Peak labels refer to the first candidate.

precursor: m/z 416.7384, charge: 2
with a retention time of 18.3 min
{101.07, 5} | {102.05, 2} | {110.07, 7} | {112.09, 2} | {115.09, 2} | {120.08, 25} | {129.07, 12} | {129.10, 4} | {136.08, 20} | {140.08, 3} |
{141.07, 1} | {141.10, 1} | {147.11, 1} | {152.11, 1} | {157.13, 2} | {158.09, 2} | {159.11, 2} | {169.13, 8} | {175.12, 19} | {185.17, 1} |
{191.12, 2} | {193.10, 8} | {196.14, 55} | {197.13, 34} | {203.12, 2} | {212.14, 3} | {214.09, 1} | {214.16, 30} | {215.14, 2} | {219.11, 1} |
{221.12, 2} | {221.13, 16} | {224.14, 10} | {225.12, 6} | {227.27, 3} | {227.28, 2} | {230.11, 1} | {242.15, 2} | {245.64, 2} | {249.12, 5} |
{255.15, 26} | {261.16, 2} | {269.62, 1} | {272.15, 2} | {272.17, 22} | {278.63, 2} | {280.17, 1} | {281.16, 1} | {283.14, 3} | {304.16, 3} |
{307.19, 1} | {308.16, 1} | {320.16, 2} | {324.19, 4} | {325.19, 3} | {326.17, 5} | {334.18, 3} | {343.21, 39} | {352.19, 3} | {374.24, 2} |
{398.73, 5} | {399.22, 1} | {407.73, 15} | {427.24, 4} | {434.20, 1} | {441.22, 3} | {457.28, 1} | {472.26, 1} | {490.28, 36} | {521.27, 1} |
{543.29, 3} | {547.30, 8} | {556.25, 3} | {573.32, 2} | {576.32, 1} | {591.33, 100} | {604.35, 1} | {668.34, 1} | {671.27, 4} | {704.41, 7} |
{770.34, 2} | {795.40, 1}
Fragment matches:
175.12  y1
272.17  y2
343.21  y3
490.28  y4
245.64  y4^2
591.33  y5
704.41  y6
242.15  b2
158.09  y1-NH3
255.15  y2-NH3
573.32  y5-H2O
224.14  b2-H2O
225.12  b2-NH3
325.19  b3-H2O
326.17  b3-NH3
472.26  b4-H2O
543.29  b5-H2O
101.07  a1
214.16  a2
407.73  p-H2O^2
191.12  internal FA-CO
197.13  internal IT-H2O
215.14  internal IT
219.11  internal FA
221.13  internal TF-CO
249.12  internal TF
320.16  internal TFA
112.09  imm R-NH3
120.08  imm F
Sequence: QITFAPR
How sure: 99%
Modified residues: none; Chemical formula: C38H61N11O10; Mass error: +2.4 ppm; Neutral mass: 831.462 Da; Residues the ladder does not order: none

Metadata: Digest: trypsin. Method used for fragmentation: HCD.